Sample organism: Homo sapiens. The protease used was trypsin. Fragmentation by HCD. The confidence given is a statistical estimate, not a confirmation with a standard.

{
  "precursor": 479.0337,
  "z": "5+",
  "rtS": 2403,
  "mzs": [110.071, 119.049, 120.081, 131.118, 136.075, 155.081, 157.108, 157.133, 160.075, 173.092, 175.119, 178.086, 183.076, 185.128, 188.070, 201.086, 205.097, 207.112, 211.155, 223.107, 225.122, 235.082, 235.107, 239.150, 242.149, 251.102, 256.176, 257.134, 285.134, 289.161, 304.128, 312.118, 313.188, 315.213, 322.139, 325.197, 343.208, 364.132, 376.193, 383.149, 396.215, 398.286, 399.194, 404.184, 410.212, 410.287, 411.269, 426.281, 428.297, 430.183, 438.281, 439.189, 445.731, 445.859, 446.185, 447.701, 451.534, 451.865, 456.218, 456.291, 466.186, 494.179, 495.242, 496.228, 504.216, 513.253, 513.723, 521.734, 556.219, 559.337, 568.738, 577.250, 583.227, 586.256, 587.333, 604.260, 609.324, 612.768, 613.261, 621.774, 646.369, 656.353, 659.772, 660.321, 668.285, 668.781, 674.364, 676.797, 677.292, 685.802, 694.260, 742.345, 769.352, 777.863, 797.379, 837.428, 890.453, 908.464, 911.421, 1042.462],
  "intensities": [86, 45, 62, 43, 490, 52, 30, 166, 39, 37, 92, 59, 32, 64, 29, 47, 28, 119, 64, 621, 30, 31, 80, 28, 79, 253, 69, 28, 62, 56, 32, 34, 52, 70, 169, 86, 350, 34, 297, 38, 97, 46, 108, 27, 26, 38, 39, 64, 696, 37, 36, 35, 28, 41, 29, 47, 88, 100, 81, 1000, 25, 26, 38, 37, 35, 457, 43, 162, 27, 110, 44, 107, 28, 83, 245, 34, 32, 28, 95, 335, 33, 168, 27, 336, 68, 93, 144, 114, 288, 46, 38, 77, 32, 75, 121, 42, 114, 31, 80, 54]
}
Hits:
1) RVSIMSYALQAEMNHFHSNR 99%
PTMs: none | Molecular formula: C102H159N33O30S2 | Monoisotopic mass: 2390.1372 Da | Cleavages seen: 18 of 19 | Precursor neutral mass: 2390.132 Da
Peak annotations: 175.12 y1, 289.16 y2, 376.19 y3, 513.25 y4, 660.32 y5, 797.38 y6, 399.19 y6^2, 911.42 y7, 456.22 y7^2, 1042.46 y8, 521.73 y8^2, 586.26 y9^2, 621.77 y10^2, 685.80 y11^2, 742.35 y12^2, 777.86 y13^2, 256.18 b2, 343.21 b3, 456.29 b4, 587.33 b5, 674.36 b6, 837.43 b7, 908.46 b8, 157.11 y1-18, 495.24 y4-18, 496.23 y4-17, 447.70 y7-17^2, 577.25 y9-18^2, 612.77 y10-18^2, 613.26 y10-17^2, 676.80 y11-18^2, 677.29 y11-17^2, 769.35 y13-17^2, 239.15 b2-17, 120.08 b2-17^2, 325.20 b3-18, 438.28 b4-18, 656.35 b6-18, 410.21 b7-18^2, 890.45 b8-18, 445.73 b8-18^2, 315.21 a3, 428.30 a4, 559.34 a5, 646.37 a6, 157.13 int AL-28, 173.09 int AE-28, 183.08 int AE-18, 185.13 int AL, 201.09 int AE, 207.11 int YA-28, 223.11 int SY-28, 235.11 int YA, 242.15 int LQ, 251.10 int SY, 285.13 int HF, 304.13 int SYA-18, 313.19 int ALQ, 322.14 int SYA, 383.15 int MNH, 110.07 imm H, 136.08 imm Y